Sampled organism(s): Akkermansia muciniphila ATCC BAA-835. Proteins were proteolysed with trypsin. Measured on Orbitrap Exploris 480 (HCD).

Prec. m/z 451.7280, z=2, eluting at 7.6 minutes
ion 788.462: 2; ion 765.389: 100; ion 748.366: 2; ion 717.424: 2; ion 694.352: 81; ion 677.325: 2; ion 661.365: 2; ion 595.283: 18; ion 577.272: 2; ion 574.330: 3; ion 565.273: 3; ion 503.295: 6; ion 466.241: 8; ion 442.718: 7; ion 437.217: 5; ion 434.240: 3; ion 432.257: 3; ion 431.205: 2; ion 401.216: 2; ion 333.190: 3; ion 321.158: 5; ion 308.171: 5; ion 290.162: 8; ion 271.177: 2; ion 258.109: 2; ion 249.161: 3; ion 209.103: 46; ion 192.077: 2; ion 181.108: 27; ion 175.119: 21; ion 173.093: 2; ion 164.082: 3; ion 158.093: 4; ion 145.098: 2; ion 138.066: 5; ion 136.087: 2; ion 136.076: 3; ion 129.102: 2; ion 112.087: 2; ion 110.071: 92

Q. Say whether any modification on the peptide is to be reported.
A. None.

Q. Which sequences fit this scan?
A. HAVEQYR 99%

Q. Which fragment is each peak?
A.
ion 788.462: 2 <n/a>; ion 765.389: 100 <y6>; ion 748.366: 2 <y6-NH3>; ion 717.424: 2 <n/a>; ion 694.352: 81 <y5>; ion 677.325: 2 <y5-NH3>; ion 661.365: 2 <n/a>; ion 595.283: 18 <y4>; ion 577.272: 2 <y4-H2O>; ion 574.330: 3 <n/a>; ion 565.273: 3 <b5>; ion 503.295: 6 <n/a>; ion 466.241: 8 <y3>; ion 442.718: 7 <p-H2O 2+>; ion 437.217: 5 <b4>; ion 434.240: 3 <n/a>; ion 432.257: 3 <n/a>; ion 431.205: 2 <n/a>; ion 401.216: 2 <n/a>; ion 333.190: 3 <n/a>; ion 321.158: 5 <y2-NH3>; ion 308.171: 5 <b3>; ion 290.162: 8 <b3-H2O>; ion 271.177: 2 <n/a>; ion 258.109: 2 <EQ internal>; ion 249.161: 3 <n/a>; ion 209.103: 46 <b2>; ion 192.077: 2 <n/a>; ion 181.108: 27 <a2>; ion 175.119: 21 <y1>; ion 173.093: 2 <n/a>; ion 164.082: 3 <n/a>; ion 158.093: 4 <y1-NH3>; ion 145.098: 2 <n/a>; ion 138.066: 5 <n/a>; ion 136.087: 2 <n/a>; ion 136.076: 3 <Imm-Y>; ion 129.102: 2 <n/a>; ion 112.087: 2 <Imm-R-NH3>; ion 110.071: 92 <Imm-H>

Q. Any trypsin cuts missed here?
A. None were missed.

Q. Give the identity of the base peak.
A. At m/z 765.389: y6, corresponding to the last 6 residues (AVEQYR), charge 1+.